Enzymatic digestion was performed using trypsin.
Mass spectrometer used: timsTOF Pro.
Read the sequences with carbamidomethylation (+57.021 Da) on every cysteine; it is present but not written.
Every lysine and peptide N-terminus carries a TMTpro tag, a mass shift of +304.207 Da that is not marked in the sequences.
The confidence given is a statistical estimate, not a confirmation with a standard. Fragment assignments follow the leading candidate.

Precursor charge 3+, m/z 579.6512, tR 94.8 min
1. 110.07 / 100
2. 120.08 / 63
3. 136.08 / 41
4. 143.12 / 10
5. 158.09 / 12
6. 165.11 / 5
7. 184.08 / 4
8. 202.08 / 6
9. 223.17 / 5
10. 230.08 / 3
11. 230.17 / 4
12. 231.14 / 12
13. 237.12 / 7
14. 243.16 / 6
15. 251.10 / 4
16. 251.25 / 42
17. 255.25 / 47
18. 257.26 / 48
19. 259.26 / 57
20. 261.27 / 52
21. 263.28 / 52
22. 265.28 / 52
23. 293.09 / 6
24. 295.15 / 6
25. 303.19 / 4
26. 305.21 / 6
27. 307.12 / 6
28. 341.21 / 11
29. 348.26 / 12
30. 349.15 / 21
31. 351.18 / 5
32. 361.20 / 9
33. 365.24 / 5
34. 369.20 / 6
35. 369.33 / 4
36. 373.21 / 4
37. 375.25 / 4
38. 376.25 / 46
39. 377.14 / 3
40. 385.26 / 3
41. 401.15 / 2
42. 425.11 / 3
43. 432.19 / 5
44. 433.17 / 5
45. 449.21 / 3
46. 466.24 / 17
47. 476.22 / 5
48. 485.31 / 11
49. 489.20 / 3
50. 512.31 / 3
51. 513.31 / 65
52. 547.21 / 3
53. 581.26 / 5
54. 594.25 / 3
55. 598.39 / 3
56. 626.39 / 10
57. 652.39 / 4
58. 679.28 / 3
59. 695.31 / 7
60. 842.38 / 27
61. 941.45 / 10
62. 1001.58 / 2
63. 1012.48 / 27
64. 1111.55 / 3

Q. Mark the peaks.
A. y3+ at 466.24; y4+ at 581.26; y5+ at 695.31; y6+ at 842.38; y7+ at 941.45; y8+ at 1012.48; y9+ at 1111.55; b1+ at 376.25; b2+ at 513.31; b3+ at 626.39; y1-NH3+ at 158.09; y3-NH3+ at 449.21; a1+ at 348.26; a2+ at 485.31; a3+ at 598.39; FND internal at 377.14; imm H at 110.07; imm F at 120.08; imm Y at 136.08; cleaved tag at 305.21

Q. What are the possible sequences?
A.
1. AHLVAVFNDYQR: 0.99

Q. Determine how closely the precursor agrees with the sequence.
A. A theoretical m/z of 579.6516 puts the error at -0.7 ppm.

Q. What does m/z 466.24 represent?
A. m/z 466.24: y3+, the last 3 residues (YQR), charge 1+.

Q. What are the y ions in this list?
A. y3, y4, y5, y6, y7, y8 and y9.